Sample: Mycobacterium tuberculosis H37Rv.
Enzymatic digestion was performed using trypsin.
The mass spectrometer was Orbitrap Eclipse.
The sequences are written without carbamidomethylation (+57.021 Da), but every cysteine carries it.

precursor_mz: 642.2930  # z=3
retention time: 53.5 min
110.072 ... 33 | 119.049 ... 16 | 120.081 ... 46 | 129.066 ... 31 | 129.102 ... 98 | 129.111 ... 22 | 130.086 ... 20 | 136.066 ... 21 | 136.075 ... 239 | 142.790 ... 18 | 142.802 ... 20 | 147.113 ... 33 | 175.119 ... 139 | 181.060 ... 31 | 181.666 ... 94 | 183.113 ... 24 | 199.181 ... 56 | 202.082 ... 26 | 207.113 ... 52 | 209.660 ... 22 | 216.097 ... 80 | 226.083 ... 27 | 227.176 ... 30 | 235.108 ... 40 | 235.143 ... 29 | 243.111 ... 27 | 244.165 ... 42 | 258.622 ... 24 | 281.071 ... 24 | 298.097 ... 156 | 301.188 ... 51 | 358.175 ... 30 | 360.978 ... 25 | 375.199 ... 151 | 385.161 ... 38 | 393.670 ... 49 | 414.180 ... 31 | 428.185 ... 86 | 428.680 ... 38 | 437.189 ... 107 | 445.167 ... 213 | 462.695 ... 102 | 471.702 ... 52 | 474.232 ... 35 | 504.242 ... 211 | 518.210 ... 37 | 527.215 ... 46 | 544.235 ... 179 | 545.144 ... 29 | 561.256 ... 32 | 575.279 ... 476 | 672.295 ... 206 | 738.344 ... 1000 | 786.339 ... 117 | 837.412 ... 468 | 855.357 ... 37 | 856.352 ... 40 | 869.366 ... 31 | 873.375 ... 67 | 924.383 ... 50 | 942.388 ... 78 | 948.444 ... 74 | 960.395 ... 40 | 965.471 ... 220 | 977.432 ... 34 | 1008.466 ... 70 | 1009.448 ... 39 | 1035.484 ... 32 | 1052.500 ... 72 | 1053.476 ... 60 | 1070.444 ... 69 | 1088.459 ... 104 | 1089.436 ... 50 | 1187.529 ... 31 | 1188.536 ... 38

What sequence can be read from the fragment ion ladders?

The precursor's neutral mass is 1923.857 Da, given m/z 642.2930 and charge 3+.

y ladder, starting at 19.018 for water plus a proton, read from the C-terminus:
y1 175.119: +156.101 = R
y3 375.199: +200.080 = a gap consistent with A + E
y4 504.242: +129.043 = E
y5 575.279: +71.037 = A
y6 738.344: +163.065 = Y
y7 837.412: +99.068 = V
y8 965.471: +128.059 = Q
y9 1052.500: +87.029 = S
Gap between the last y ion and the whole peptide (MH+): 872.36 = a stretch of undetermined residues

b series, reading in from the N-terminus, initial value a proton (1.007):
b2 298.097: +297.090 = a gap consistent with C(+57.02) + H
b3 445.167: +147.070 = F
b4 544.235: +99.068 = V
b5 672.295: +128.060 = Q
b6 786.339: +114.044 = N
b7 873.375: +87.036 = S
b8 960.395: +87.020 = S
b9 1088.459: +128.064 = Q
b10 1187.529: +99.070 = V

From these steps alone: <297.090>FVQNSSQVYAE<200.080>R.

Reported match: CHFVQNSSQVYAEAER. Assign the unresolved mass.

297.090: C[+57.0215]H, 297.090 by calculation
200.080: AE, 200.080 by calculation
Calculated mass 1923.853 Da; observed 1923.857 Da.

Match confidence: very strong, 99%
Peak labels:
- Imm-H, 110.072
- Imm-F, 120.081
- Imm-Y, 136.075
- y1, 175.119
- int. NS, 202.082
- int. YA-CO, 207.113
- int. SQ, 216.097
- int. YA, 235.108
- int. QN, 243.111
- b2, 298.097
- y3-NH3, 358.175
- y3, 375.199
- b6-NH3^2, 385.161
- b6^2, 393.670
- b7-H2O^2, 428.185
- b7^2, 437.189
- b3, 445.167
- b8-H2O^2, 471.702
- y8-H2O^2, 474.232
- y4, 504.242
- b4, 544.235
- y5, 575.279
- b5, 672.295
- y6, 738.344
- b6, 786.339
- y7, 837.412
- b7-H2O, 855.357
- b7, 873.375
- b8-H2O, 942.388
- y8-NH3, 948.444
- b8, 960.395
- y8, 965.471
- y9-NH3, 1035.484
- y9, 1052.500
- b9-H2O, 1070.444
- b9, 1088.459
- b10, 1187.529
- b10 13C, 1188.536